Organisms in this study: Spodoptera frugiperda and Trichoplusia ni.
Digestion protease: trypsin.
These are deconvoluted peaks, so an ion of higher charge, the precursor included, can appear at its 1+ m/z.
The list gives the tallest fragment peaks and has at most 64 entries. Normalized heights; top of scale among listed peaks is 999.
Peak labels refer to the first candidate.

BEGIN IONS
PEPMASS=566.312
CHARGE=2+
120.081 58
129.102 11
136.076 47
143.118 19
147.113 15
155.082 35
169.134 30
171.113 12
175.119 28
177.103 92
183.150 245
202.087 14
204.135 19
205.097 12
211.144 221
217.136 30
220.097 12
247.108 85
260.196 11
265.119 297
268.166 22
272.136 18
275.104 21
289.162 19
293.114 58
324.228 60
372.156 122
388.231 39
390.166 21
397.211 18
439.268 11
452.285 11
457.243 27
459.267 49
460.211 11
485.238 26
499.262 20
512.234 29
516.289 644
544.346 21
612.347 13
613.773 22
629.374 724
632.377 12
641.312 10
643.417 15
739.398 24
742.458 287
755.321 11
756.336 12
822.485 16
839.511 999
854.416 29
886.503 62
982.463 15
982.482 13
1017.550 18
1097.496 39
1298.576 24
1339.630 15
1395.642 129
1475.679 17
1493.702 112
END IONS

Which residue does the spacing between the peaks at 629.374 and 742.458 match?
A difference of 113.084 is observed; it matches leucine or isoleucine (L/I), residue mass 113.084.

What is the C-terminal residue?
Arginine (R).

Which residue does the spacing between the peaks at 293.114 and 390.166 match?
The gap is 97.052, which matches proline (P), residue mass 97.053.

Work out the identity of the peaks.
mz,ion
175.119,y1 +R
289.162,y2 +N
388.231,y3 +V
459.267,y4 +A
516.289,y5 +G
629.374,y6 +L
742.458,y7 +L
839.511,y8 +P
293.114,b2 +EY
390.166,b3 +P
272.136,y2-NH3
499.262,y5-NH3
612.347,y6-NH3
822.485,y8-NH3
275.104,b2-H2O
372.156,b3-H2O
485.238,b4-H2O
265.119,a2
143.118,LG-CO internal
171.113,LG internal
183.150,PL-CO internal
211.144,PL internal
324.228,PLL internal
452.285,PLLGA internal
136.076,immonium Y

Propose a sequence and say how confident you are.
EYPLLGAVNR, firm

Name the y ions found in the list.
y1, y2, y3, y4, y5, y6, y7 and y8.

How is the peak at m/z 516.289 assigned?
The identity of the m/z 516.289 peak is y5: the last 5 residues (GAVNR), charge 1+.

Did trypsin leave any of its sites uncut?
Missed sites: 0.

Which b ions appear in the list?
b2 and b3.